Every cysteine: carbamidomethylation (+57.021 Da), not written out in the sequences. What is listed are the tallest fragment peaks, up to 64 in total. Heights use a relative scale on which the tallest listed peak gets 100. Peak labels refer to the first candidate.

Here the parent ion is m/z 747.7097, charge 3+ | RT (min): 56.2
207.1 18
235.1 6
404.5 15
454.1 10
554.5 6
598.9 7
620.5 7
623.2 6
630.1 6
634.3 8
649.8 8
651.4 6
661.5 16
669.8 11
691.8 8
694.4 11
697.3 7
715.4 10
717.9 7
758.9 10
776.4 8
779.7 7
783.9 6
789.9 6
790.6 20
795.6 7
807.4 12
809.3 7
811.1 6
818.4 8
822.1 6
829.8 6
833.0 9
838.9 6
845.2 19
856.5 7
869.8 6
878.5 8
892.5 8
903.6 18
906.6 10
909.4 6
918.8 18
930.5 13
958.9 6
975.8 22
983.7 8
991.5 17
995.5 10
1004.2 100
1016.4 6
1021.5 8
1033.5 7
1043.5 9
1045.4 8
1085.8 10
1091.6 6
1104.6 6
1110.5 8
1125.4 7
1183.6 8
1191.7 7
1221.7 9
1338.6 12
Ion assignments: y19^2 = 1004.2 | y18^2 = 975.8 | y7 = 790.6 | y16^2 = 845.2 | a2 = 207.1 | y17^2 = 918.8 | y8 = 903.6 | y6 = 661.5 | b13 = 1338.6 | y13^2 = 694.4 | b13^2 or y19^3 = 669.8 | y20^2 = 1085.8 | b12^2 = 634.3 | b11^2 = 598.9 | b10 = 1125.4 | b6-17 = 651.4 | b2 = 235.1
Possible sequences:
  AYGNFDADRDAAALETAIKTK - 99%
Mods: none | Formula: C97H153N27O34 | Precursor error: -0.0 ppm | Cleavages seen: 12 of 20 | Source protein: Annexin (ANXA2, A0ABM5EYN8) | Position in protein: 29-49 | Organism: Pogona vitticeps | Neutral mass: 2240.107 Da | Order not fixed by the main ion series: D6-D8, R9-D10, T16-K21

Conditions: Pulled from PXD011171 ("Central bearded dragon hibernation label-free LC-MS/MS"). The material is from Pogona vitticeps. The digesting enzyme was trypsin. The instrument used was Orbitrap Fusion Lumos. Low-resolution MS/MS; allow 0.5 m/z on fragment masses.